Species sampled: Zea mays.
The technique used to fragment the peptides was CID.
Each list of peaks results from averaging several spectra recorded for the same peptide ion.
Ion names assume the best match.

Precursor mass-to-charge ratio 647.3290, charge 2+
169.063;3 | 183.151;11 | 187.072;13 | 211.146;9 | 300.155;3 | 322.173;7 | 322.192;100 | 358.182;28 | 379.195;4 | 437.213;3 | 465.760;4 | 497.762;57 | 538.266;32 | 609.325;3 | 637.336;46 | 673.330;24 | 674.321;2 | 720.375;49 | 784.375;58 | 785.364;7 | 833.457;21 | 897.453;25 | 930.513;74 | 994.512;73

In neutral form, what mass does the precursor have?
1292.643 Da; that is (m/z − 1.00728) times 2.

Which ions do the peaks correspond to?
mz,ion
322.192,y2
437.213,y3
538.266,y4
637.336,y5
784.375,y6
897.453,y7
994.512,y8
497.762,y8^2+
187.072,b2
300.155,b3
720.375,y6-64
833.457,y7-64
930.513,y8-64
465.760,y8-64^2+
169.063,b2-18
379.195,b4-18
183.151,internal-LP-28
211.146,internal-LP
358.182,internal-PLM[Oxidation]
673.330,internal-PLM[Oxidation]VTD

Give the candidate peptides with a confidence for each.
EGLPLM[Oxidation]VTDFR (confidence 99%)

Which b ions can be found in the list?
b2 and b3.